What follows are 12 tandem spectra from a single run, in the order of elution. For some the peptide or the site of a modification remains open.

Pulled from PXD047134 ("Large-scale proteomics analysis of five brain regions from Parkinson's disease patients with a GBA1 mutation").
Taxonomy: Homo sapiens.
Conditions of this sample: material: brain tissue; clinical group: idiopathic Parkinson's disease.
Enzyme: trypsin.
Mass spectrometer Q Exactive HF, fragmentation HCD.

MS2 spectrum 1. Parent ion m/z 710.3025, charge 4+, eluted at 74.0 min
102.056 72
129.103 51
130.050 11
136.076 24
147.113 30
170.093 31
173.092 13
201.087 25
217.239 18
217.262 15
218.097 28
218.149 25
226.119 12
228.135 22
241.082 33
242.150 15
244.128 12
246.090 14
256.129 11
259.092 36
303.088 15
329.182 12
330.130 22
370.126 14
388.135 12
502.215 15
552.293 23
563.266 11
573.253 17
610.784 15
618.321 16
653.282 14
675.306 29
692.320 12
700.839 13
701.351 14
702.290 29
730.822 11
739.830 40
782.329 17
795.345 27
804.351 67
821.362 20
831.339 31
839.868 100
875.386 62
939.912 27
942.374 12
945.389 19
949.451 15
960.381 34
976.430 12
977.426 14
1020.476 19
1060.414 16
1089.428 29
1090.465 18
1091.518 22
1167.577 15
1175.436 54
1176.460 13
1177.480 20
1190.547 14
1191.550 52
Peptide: DKEEAEEEEAAEEEEAAKEESEEAK (prob. 99%)
Precursor error: +2.6 ppm
Matched intensity: 66%
Cleavages seen: 20 of 24
Protein match: Neurofilament light polypeptide (NEFL, P07196)
Position in protein: 482-506
Residues the ladder does not order: D1-K2, S21-E23
Assigned peaks: 102.056 imm. E; 129.103 y1-H2O; 147.113 y1; 173.092 internal-EA-CO; 201.087 internal-EA; 218.149 y2; 226.119 b2-H2O; 241.082 internal-EE-H2O; 244.128 b2; 259.092 internal-EE; 329.182 y3-H2O; 330.130 internal-EEA; 370.126 internal-EEE-H2O; 388.135 internal-EEE; 502.215 b4; 563.266 y5; 573.253 b5; 610.784 y11++; 675.306 y12++; 692.320 y6; 702.290 b6; 730.822 y13-H2O++; 739.830 y13++; 795.345 y14-H2O++; 804.351 y14++; 821.362 y7; 831.339 b7; 839.868 y15++; 875.386 y16++; 939.912 y17++; 942.374 b8-H2O; 945.389 b17++; 949.451 y8; 960.381 b8; 1020.476 y9; 1089.428 b9; 1091.518 y10

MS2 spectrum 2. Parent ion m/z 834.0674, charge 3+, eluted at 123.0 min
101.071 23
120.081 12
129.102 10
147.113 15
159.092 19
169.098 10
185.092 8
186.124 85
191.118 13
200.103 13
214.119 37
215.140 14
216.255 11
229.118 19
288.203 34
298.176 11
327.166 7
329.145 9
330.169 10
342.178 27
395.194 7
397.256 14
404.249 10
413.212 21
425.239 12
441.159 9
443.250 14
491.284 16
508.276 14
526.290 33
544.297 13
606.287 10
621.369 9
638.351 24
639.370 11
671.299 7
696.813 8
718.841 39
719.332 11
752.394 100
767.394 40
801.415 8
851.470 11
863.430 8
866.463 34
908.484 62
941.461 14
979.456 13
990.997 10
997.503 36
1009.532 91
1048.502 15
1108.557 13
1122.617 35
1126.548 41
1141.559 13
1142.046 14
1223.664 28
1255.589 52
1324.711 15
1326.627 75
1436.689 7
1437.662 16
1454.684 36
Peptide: AFWDVHRPVPGC[Carbamidomethyl]VNTTEMDIR (prob. 90%)
Precursor error: +0.7 ppm
Matched intensity: 11%
Cleavages seen: 7 of 20
Protein match: Regulator of G-protein signaling 6 (RGS6, P49758)
Position in protein: 198-218
Residues the ladder does not order: A1-F2, H6-V9, P10-V13, N14-D19, I20-R21
Assigned peaks: 120.081 imm. F; 159.092 imm. W; 191.118 a2; 288.203 y2; 696.813 y12++; 941.461 y16++; 979.456 y8; 990.997 y17++; 1048.502 y18++; 1108.557 b9; 1141.559 y19++
Likely co-fragmented peptide: NVQAEEMVEFSSGLK, 2+, precursor 834.40. Ions: 147.113 y1; 214.119 b2; 342.178 b3; 404.249 y4; 413.212 b4; 491.284 y5; 638.351 y6; 671.299 b6; 767.394 y7; 866.463 y8; 997.503 y9; 1126.548 y10; 1255.589 y11; 1326.627 y12; 1454.684 y13

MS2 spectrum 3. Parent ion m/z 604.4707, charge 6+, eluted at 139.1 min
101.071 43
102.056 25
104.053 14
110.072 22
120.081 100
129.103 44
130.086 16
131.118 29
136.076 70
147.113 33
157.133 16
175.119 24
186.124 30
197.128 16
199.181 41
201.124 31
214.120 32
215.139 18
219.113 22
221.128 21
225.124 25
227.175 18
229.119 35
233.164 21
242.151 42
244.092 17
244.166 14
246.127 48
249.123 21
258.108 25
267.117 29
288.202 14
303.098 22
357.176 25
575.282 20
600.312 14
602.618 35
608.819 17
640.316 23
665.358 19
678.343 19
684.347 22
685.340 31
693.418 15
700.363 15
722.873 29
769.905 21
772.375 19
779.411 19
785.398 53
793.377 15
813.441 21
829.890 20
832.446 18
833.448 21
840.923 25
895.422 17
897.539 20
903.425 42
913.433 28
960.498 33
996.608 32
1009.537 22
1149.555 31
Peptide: IDQLEGDHQLIQEALIFDNKHTNYTMEHIR (prob. 90%)
Precursor error: +3.4 ppm
Matched intensity: 36%
Cleavages seen: 10 of 29
Protein match: Alpha-actinin-1 (ACTN1, P12814)
Position in protein: 685-714
Residues the ladder does not order: I1-D2, L4-L10, I11-L15, N19-T25, M26-H28
Assigned peaks: 101.071 imm. Q; 102.056 imm. E; 104.053 imm. M; 110.072 imm. H; 120.081 imm. F; 136.076 imm. Y; 175.119 y1; 201.124 a2; 229.119 b2; 288.202 y2; 357.176 b3; 575.282 b10++; 602.618 y14+++; 640.316 y15+++; 685.340 y5; 772.375 y12++; 829.890 y13++; 903.425 y14++; 1149.555 b10

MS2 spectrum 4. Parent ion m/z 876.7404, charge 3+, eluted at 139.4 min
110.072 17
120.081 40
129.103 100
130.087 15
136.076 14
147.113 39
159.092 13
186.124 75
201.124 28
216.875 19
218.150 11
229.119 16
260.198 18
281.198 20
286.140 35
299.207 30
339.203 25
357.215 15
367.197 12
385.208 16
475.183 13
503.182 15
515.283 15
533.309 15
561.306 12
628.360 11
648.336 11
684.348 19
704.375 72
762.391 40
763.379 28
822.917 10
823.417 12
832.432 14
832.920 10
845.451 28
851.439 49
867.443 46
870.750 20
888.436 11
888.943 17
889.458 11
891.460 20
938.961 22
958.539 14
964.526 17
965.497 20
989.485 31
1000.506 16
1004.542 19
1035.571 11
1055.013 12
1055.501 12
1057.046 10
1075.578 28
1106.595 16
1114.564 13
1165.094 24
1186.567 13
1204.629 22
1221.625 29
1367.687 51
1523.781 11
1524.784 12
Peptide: QEDFMTTMDANEEKINAVVETGR (prob. 90%)
Precursor error: +5.7 ppm
Matched intensity: 15%
Cleavages seen: 8 of 22
Protein match: Spectrin beta chain, non-erythrocytic 1 (SPTBN1, Q01082)
Position in protein: 1211-1233
Residues the ladder does not order: Q1-F4, D9-K14, N16-V18, V19-R23
Assigned peaks: 120.081 imm. F; 503.182 b4-NH3; 561.306 y5; 822.917 y15++; 823.417 y15++ 13C; 845.451 y8; 888.436 y16++; 888.943 y16++ 13C; 938.961 y17++; 958.539 y9; 989.485 y18++; 1055.013 y19++
Likely co-fragmented peptide: EVGVYEALKDDSWLK, 2+, precursor 876.45. Ions: 147.113 y1; 229.119 b2; 260.198 y2; 286.140 b3; 385.208 b4; 533.309 y4; 648.336 y5; 891.460 y7; 1004.542 y8; 1075.578 y9; 1204.629 y10; 1367.687 y11; 1523.781 y13

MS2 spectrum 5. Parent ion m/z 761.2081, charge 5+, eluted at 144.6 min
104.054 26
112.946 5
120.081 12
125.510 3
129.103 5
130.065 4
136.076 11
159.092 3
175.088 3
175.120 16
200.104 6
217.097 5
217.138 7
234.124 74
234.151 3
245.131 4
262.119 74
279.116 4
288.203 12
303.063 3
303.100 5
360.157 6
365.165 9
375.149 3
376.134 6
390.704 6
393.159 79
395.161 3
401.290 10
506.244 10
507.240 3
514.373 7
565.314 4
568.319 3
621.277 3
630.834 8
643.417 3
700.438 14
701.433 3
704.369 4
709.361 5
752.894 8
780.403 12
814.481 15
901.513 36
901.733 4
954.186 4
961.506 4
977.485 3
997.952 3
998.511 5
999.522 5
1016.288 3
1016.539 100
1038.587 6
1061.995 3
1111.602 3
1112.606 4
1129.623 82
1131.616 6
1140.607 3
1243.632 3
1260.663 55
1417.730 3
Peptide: AQIALKLGVTANDVKNVIIWGNHSSTQYPDVNHAK (prob. 60%) / other (prob. 40%)
Assigned peaks: 129.103 y1-H2O; 136.076 imm. Y; 159.092 imm. W; 200.104 b2; 390.704 y7++; 568.319 y5; 780.403 y7
Likely co-fragmented peptide: NFMLDSNGELLIR, 2+, precursor 761.39. Ions: 175.120 y1; 262.119 b2; 288.203 y2; 393.159 b3; 401.290 y3; 506.244 b4; 514.373 y4; 643.417 y5; 700.438 y6; 814.481 y7; 901.513 y8; 1016.539 y9; 1129.623 y10; 1260.663 y11

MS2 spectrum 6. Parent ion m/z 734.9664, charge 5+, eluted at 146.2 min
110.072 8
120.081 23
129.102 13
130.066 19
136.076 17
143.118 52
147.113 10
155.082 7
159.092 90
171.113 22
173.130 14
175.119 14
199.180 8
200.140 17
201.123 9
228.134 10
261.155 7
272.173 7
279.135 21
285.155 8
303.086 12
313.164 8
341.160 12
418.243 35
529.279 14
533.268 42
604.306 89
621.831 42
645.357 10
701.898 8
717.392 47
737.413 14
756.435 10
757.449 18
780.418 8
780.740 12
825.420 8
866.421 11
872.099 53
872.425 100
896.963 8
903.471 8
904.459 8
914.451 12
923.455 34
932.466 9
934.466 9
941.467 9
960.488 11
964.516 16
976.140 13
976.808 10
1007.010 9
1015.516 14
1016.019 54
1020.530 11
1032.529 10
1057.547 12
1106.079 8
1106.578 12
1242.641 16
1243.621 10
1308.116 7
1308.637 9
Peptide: RQGAALASVGQLHLAWHEGLDQC[Carbamidomethyl]DPGWLADGSVR (prob. 85%) / other (prob. 15%)
Precursor error: +2.6 ppm
Matched intensity: 51%
Cleavages seen: 13 of 33
Protein match: Neurocan core protein (NCAN, O14594)
Position in protein: 282-315
Residues the ladder does not order: R1-H13, W16-D21, C23-D24, G31-V33
Assigned peaks: 110.072 imm. H; 143.118 internal-GL-CO; 155.082 internal-PG; 159.092 imm. W; 171.113 internal-GL; 175.119 y1; 285.155 internal-VGQ; 341.160 internal-PGW; 418.243 y4; 529.279 y10++; 533.268 y5; 604.306 y6; 645.357 b13++; 701.898 b14++; 717.392 y7; 737.413 b15++; 780.418 b22+++; 872.099 b24+++; 903.471 y8; 904.459 b25+++; 923.455 b26+++; 960.488 y9; 1057.547 y10; 1106.079 b21++; 1106.578 b21++ 13C; 1308.116 y23-NH3++

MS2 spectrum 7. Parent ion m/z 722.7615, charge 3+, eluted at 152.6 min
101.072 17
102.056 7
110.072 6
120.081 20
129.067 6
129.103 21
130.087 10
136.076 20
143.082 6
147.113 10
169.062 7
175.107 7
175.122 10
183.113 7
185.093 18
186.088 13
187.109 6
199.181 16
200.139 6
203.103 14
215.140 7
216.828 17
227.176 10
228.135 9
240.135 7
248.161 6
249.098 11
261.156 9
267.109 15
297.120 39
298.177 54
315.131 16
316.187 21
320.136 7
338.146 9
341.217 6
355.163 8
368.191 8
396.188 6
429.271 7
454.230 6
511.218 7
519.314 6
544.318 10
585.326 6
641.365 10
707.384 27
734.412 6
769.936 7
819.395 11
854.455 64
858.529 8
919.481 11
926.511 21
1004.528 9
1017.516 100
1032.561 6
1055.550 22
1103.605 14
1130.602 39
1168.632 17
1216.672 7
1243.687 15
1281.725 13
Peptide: EHALLAYTLGVKQLIVGVNK (prob. 90%)
Precursor error: +2.5 ppm
Matched intensity: 18%
Cleavages seen: 6 of 19
Residues the ladder does not order: E1-H2, L5-V11, K12-V18
Assigned peaks: 101.072 imm. Q; 102.056 a1; 110.072 imm. H; 129.103 y1-H2O; 130.087 y1-NH3; 136.076 imm. Y; 147.113 y1; 249.098 b2-H2O; 261.156 y2; 267.109 b2; 320.136 b3-H2O; 338.146 b3; 858.529 y16++; 1168.632 b11
Likely co-fragmented peptide: TTLLYFYQQLR, 2+, precursor 723.40. Ions: 203.103 b2; 316.187 b3; 429.271 b4; 544.318 y4; 707.384 y5; 854.455 y6; 1017.516 y7; 1130.602 y8; 1243.687 y9

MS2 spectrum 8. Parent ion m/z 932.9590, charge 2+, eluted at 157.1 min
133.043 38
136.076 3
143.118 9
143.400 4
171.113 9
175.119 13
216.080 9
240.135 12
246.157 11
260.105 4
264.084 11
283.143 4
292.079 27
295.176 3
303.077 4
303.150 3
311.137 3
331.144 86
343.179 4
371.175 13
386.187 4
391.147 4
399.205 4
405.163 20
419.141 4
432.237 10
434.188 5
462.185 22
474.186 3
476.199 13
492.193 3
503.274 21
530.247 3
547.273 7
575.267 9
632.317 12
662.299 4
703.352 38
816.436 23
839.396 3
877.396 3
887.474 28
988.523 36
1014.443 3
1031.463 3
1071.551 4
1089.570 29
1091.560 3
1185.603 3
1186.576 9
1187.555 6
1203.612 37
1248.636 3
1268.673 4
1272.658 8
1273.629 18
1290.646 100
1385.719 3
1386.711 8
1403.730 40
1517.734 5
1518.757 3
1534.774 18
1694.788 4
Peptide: AVC[Carbamidomethyl]MLSNTTAIAEAWAR (prob. 99%)
Precursor error: +3.4 ppm
Matched intensity: 85%
Cleavages seen: 15 of 16
Residues the ladder does not order: A1-V2
Assigned peaks: 133.043 imm. C(cam); 143.118 a2; 171.113 b2; 175.119 y1; 246.157 y2; 260.105 internal-VC[Carbamidomethyl]; 264.084 internal-C[Carbamidomethyl]M-CO; 292.079 internal-C[Carbamidomethyl]M; 303.150 a3; 331.144 b3; 391.147 internal-VC[Carbamidomethyl]M; 405.163 internal-C[Carbamidomethyl]ML; 432.237 y3; 434.188 a4; 462.185 b4; 492.193 internal-C[Carbamidomethyl]MLS; 503.274 y4; 547.273 a5; 575.267 b5; 632.317 y5; 662.299 b6; 703.352 y6; 816.436 y7; 839.396 y15-NH3++; 877.396 b8; 887.474 y8; 988.523 y9; 1031.463 b10-H2O; 1071.551 y10-H2O; 1089.570 y10; 1185.603 y11-H2O; 1203.612 y11; 1273.629 y12-NH3; 1290.646 y12; 1385.719 y13-H2O; 1386.711 y13-NH3; 1403.730 y13; 1517.734 y14-NH3; 1534.774 y14; 1694.788 y15

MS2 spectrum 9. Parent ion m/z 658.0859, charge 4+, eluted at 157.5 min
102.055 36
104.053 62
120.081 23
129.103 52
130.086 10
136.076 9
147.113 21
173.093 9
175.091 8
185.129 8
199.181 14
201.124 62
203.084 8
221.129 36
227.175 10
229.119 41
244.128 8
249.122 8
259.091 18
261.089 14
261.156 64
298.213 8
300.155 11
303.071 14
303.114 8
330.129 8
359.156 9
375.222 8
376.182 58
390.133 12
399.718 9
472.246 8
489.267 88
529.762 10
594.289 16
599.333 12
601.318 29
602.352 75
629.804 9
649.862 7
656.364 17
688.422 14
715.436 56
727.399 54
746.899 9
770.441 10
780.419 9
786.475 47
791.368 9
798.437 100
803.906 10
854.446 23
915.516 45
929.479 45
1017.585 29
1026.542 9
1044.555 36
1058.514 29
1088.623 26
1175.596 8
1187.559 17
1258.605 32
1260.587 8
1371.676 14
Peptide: TFTTQETITNAETAKEWFLQAAK (prob. 60%) / other (prob. 40%)
Assigned peaks: 102.055 imm. E; 120.081 imm. F; 129.103 y1-H2O; 130.086 y1-NH3; 147.113 y1; 201.124 y2-NH3; 221.129 a2; 249.122 b2; 746.899 y13++; 791.368 b7-H2O; 803.906 y14++; 854.446 y15++
Likely co-fragmented peptide: KIEDLGAAMEEALILDNK, 3+, precursor 658.35. Ions: 261.156 y2; 376.182 y3; 489.267 y4; 602.352 y5; 656.364 b6; 715.436 y6; 727.399 b7; 786.475 y7; 798.437 b8; 915.516 y8; 929.479 b9; 1044.555 y9; 1175.596 y10; 1187.559 b11; 1258.605 b12

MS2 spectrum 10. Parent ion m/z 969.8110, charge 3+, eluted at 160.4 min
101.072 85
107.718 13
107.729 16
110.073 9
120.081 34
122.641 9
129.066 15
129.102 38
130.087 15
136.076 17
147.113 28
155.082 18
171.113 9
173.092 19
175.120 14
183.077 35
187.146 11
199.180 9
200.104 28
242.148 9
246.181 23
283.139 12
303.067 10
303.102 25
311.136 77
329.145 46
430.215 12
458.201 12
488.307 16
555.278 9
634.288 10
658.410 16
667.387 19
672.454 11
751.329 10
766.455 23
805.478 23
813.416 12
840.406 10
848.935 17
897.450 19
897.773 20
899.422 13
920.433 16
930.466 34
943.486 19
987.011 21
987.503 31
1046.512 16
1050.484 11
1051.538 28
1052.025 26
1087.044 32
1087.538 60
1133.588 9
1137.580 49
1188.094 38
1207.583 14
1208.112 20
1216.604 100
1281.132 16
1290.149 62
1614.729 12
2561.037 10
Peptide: EAQFGTTAEIYAYREEQDFGIEIVK (prob. 99%)
Precursor error: +4.7 ppm
Matched intensity: 70%
Cleavages seen: 15 of 24
Protein match: Protein cereblon (CRBN, Q96SW2)
Position in protein: 132-156
Residues the ladder does not order: E1-Q3, Y13-D18, G20-I21, E22-I23
Assigned peaks: 101.072 imm. Q; 120.081 imm. F; 129.102 y1-H2O; 130.087 y1-NH3; 136.076 imm. Y; 147.113 y1; 171.113 internal-GI; 173.092 a2; 183.077 b2-H2O; 200.104 internal-AQ; 246.181 y2; 311.136 b3-H2O; 329.145 b3; 458.201 b4-H2O; 488.307 y4; 634.288 b6; 658.410 y6; 805.478 y7; 813.416 y13++; 840.406 y14-NH3++; 848.935 y14++; 930.466 y15++; 987.011 y16++; 1051.538 y17++; 1087.044 y18++; 1087.538 y18++ 13C; 1137.580 y19++; 1188.094 y20++; 1207.583 y21-H2O++; 1208.112 y21-NH3++; 1216.604 y21++; 1281.132 y22-H2O++; 1290.149 y22++

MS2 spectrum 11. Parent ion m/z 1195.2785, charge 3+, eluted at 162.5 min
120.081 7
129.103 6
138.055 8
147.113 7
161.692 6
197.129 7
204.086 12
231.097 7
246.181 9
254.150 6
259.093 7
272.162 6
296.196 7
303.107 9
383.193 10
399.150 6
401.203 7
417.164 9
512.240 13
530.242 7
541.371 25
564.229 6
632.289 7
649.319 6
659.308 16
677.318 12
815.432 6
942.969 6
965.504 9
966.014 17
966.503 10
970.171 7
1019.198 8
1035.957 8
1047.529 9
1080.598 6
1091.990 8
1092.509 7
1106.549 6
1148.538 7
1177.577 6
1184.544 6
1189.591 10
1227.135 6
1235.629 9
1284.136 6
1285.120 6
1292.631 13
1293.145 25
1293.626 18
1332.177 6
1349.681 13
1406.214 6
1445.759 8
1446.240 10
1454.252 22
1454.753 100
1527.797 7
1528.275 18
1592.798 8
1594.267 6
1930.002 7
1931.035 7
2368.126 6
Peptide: LGTEEFPLIDQTFYPNHKEMLSSTTYPVVVK (prob. 90%)
Precursor error: +5.0 ppm
Matched intensity: 39%
Cleavages seen: 10 of 30
Protein match: Synapsin-1 (SYN1, P17600)
Position in protein: 239-269
Residues the ladder does not order: L1-T3, P7-I9, D10-Y14, P15-L21, S22-Y26, P27-V29
Assigned peaks: 120.081 imm. F; 129.103 y1-H2O; 147.113 y1; 246.181 y2; 254.150 b3-H2O; 272.162 b3; 296.196 internal-PVV; 383.193 b4-H2O; 401.203 b4; 417.164 internal-GTEE; 512.240 b5-H2O; 530.242 b5; 541.371 y5; 649.319 a6; 659.308 b6-H2O; 677.318 b6; 965.504 y17++; 966.014 y17++ 13C; 1080.598 y10; 1189.591 prec-NH3+++; 1284.136 y22-NH3++; 1292.631 y22++; 1445.759 y25-NH3++; 1454.252 y25++; 1527.797 y26++; 1930.002 y17

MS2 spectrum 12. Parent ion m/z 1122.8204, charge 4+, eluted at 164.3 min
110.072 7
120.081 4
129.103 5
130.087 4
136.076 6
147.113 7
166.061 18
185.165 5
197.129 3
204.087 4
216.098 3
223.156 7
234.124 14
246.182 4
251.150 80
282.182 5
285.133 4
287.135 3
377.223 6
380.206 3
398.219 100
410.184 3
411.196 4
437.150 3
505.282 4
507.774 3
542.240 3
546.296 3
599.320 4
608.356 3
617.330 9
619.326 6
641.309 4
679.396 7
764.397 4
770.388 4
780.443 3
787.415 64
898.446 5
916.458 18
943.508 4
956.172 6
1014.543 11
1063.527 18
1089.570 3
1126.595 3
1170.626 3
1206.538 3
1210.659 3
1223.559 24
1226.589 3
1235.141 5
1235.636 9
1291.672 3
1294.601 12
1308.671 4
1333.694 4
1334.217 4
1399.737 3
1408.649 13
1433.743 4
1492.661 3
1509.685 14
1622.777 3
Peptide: IHFPLATYAPVISAEKAYHEQLSVAEITNAC[Carbamidomethyl]FEPANQMVK (prob. 99%)
Precursor error: +5.1 ppm
Matched intensity: 84%
Cleavages seen: 22 of 39
Residues the ladder does not order: I1-H2, P4-L5, P10-V11, I12-V24, A25-E26, P34-A35
Assigned peaks: 110.072 imm. H; 120.081 imm. F; 129.103 y1-H2O; 130.087 y1-NH3; 136.076 imm. Y; 147.113 y1; 197.129 internal-PV; 216.098 internal-TN; 223.156 a2; 246.182 y2; 251.150 b2; 282.182 internal-PLA; 285.133 internal-HF; 287.135 internal-TNA; 377.223 y3; 380.206 b3-H2O; 398.219 b3; 437.150 internal-C[Carbamidomethyl]FE; 505.282 y4; 507.774 b9++; 542.240 internal-PANQM; 546.296 internal-PLATY; 608.356 b5; 617.330 internal-PLATYA; 619.326 y5; 641.309 internal-PANQMV; 679.396 b6; 770.388 y7-NH3; 780.443 b7; 787.415 y7; 898.446 y8-H2O; 916.458 y8; 943.508 b8; 956.172 b26+++; 1014.543 b9; 1063.527 y9; 1206.538 y10-NH3; 1210.659 b11; 1223.559 y10; 1294.601 y11; 1333.694 b24++; 1408.649 y12; 1433.743 b26++; 1492.661 y13-NH3; 1509.685 y13; 1622.777 y14